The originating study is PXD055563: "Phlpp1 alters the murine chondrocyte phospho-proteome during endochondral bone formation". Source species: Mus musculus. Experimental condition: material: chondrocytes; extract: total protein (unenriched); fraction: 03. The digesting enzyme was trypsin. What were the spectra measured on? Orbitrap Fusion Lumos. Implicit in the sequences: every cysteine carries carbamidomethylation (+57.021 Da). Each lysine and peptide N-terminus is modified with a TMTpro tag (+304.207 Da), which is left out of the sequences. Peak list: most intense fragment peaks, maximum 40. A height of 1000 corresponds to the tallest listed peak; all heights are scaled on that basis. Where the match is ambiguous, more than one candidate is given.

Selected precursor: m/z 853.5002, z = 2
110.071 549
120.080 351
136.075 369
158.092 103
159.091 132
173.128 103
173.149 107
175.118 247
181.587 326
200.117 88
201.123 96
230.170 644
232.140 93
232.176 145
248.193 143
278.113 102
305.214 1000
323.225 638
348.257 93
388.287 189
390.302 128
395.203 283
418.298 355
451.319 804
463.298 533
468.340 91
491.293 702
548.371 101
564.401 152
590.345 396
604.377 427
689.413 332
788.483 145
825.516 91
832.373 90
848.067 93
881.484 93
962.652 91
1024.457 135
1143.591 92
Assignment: WIYNFNIK 95%
Calculated monoisotopic mass: 1704.9849 Da
Precursor error: +0.6 ppm
Matched intensity: 44%
Bond coverage: 5 of 7
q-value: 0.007
Measured neutral mass: 1704.986 Da
What each peak is:
  120.080 immonium F
  136.075 immonium Y
  159.091 immonium W
  305.214 cleaved tag
  451.319 y1
  463.298 a1
  491.293 b1
  564.401 y2
  604.377 b2
  825.516 y4
  881.484 b4